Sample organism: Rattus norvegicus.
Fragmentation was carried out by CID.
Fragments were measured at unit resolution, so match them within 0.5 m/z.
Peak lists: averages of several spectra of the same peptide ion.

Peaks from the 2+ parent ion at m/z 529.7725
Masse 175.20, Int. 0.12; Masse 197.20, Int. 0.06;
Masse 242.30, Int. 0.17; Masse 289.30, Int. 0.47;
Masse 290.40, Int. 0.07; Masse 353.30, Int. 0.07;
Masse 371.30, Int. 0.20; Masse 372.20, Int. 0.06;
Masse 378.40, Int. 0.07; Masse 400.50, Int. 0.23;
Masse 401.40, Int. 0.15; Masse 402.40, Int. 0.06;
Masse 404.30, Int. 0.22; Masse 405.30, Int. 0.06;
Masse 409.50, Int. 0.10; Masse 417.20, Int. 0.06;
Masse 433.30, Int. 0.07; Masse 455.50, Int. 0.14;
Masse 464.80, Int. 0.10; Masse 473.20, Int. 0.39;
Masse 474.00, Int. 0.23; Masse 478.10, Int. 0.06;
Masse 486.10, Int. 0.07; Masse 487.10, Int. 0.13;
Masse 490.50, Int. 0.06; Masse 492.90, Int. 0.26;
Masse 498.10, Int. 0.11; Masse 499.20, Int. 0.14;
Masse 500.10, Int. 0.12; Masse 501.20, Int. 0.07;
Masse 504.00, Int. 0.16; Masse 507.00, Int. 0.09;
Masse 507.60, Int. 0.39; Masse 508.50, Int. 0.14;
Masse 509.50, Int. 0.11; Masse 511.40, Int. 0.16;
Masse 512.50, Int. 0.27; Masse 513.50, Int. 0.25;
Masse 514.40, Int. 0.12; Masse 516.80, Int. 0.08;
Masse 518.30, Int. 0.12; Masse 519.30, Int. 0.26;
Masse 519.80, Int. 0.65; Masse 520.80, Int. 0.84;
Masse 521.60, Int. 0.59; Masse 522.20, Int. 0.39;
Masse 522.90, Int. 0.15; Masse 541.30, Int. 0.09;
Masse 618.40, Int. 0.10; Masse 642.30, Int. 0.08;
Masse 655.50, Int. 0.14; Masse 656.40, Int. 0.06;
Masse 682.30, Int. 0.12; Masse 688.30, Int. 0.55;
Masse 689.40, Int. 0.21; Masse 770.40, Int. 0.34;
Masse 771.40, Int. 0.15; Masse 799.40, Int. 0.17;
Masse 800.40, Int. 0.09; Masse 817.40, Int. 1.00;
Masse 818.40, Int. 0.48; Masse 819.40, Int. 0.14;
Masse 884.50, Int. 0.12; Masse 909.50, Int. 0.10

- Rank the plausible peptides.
  1. LKEFHDGGR: 0.99

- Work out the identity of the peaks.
  175.20 y1, 242.30 b2, 289.30 y3, 353.30 b3-H2O, 371.30 b3, 372.20 b3 M+1, 404.30 y4, 405.30 y4 M+1, 409.50 y7^2, 473.20 y8^2, 518.30 b4, 520.80 precursor-H2O^2, 541.30 y5, 655.50 b5, 656.40 b5 M+1, 688.30 y6, 689.40 y6 M+1, 770.40 b6, 771.40 b6 M+1, 817.40 y7, 818.40 y7 M+1, 884.50 b8

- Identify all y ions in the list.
  y1, y3, y4, y5, y6, y7 and y8.

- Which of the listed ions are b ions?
  b2, b3, b4, b5, b6 and b8.

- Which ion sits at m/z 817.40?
  m/z 817.40 represents y7, namely the last 7 residues (EFHDGGR), charge 1+.

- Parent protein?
  Androgen-dependent TFPI-regulating protein (Adtrp, Q5M828), residues 34 to 42.